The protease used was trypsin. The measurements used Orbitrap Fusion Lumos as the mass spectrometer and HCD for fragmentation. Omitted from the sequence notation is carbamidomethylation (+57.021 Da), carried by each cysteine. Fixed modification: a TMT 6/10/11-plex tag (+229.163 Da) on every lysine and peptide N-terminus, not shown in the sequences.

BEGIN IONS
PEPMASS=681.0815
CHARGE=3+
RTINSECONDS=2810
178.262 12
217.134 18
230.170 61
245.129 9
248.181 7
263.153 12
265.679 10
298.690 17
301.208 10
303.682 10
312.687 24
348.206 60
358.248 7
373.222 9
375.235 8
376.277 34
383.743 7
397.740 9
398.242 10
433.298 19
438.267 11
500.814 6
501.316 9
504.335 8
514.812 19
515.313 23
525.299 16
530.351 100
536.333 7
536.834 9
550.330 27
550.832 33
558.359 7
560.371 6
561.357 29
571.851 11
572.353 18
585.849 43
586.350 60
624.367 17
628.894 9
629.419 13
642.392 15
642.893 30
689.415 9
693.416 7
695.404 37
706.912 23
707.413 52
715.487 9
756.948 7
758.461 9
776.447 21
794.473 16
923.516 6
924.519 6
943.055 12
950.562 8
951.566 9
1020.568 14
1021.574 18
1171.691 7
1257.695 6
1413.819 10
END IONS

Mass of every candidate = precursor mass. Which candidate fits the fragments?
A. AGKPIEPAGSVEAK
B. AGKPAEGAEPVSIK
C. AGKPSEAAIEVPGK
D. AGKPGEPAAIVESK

Answer: C, AGKPSEAAIEVPGK. b and y ions matched in the spectrum: 4 for A, 5 for B, 14 for C and 5 for D.

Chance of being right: 99%
Fragment assignments:
y1+ 376.277
y2+ 433.298
y3+ 530.351
y3++ 265.679
y4+ 629.419
y5+ 758.461
b1+ 301.208
b3+ 715.487
b3++ 358.248
b6++ 514.812
b7++ 550.330
b8++ 585.849
b9++ 642.392
b10++ 706.912
cleaved tag 230.170
b6++ isotope 515.313
b7++ isotope 550.832
b8++ isotope 586.350